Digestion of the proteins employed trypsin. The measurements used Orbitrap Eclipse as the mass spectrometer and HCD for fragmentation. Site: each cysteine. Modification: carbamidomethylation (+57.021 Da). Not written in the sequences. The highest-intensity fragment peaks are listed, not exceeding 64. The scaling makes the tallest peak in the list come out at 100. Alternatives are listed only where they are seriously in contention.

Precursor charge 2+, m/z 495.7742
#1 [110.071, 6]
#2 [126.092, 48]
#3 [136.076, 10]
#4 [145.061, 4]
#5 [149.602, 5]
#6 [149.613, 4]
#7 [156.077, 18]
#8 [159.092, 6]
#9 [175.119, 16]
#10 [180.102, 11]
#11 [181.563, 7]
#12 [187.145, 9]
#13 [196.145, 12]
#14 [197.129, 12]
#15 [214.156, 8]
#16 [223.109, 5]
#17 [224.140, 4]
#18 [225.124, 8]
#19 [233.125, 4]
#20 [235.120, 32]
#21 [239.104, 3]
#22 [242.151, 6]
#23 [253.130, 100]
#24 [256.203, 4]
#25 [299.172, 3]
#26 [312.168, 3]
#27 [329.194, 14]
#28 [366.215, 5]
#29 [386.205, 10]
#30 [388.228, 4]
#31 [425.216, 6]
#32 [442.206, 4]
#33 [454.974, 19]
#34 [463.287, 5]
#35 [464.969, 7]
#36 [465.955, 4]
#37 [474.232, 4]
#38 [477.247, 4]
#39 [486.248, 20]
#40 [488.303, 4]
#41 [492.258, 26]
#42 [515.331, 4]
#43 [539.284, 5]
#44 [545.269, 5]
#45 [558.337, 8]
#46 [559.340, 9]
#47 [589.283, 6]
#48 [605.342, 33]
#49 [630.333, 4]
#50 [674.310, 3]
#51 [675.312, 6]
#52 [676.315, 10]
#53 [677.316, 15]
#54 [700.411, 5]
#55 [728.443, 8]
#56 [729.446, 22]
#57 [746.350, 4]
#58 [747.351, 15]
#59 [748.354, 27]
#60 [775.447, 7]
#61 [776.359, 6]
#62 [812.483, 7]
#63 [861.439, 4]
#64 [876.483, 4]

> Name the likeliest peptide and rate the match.
SGAK[Acetyl]IYPGR, 99%

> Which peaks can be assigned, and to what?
{"immonium K(ac)-NH3": 126.09, "immonium Y": 136.08, "b2": 145.06, "y1": 175.12, "y3-NH3": 312.17, "y3": 329.19, "b4": 386.21, "y6(2+)": 388.23, "y4": 492.26, "y5": 605.34, "y6": 775.45}

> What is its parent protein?
Large ribosomal subunit protein eL24A (RPL24A, P04449), residues 9 to 17 (other genes whose proteins hold it: 1).